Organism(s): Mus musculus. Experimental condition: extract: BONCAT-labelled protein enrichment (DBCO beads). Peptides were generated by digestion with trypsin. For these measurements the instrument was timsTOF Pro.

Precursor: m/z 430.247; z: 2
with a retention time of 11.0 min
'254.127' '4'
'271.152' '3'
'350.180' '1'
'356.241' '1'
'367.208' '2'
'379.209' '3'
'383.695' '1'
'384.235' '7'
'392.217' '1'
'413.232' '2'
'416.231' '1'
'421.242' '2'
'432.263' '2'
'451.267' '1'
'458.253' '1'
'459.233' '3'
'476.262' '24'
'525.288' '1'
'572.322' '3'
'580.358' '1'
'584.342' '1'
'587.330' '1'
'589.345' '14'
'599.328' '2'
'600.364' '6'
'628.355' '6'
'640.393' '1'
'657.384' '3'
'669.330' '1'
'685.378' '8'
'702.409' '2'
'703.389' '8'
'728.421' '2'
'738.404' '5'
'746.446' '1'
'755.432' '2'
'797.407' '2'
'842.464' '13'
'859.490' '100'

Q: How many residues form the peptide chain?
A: Residues: 7.

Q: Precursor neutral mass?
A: It is 858.479 Da, since (m/z − 1.00728) × 2 gives that value.

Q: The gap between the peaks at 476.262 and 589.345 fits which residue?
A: The match is leucine or isoleucine (L/I): gap 113.083, residue mass 113.084.

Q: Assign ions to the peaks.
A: 379.209 is y3 | 476.262 is y4 | 589.345 is y5 | 271.152 is b2 | 384.235 is b3 | 628.355 is b5 | 685.378 is b6 | 458.253 is y4-H2O | 459.233 is y4-NH3 | 572.322 is y5-NH3 | 728.421 is y6-NH3 | 254.127 is b2-NH3 | 367.208 is b3-NH3 | 356.241 is a3 | 600.364 is a5 | 657.384 is a6 | 421.242 is prec-H2O²⁺ | 859.490 is prec

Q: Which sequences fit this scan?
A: NRLPFGR (high, 99%)

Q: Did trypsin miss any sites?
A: The peptide has 1, after R2.

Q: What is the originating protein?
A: Tubulin--tyrosine ligase (Ttl, P38585), residues 45 to 51.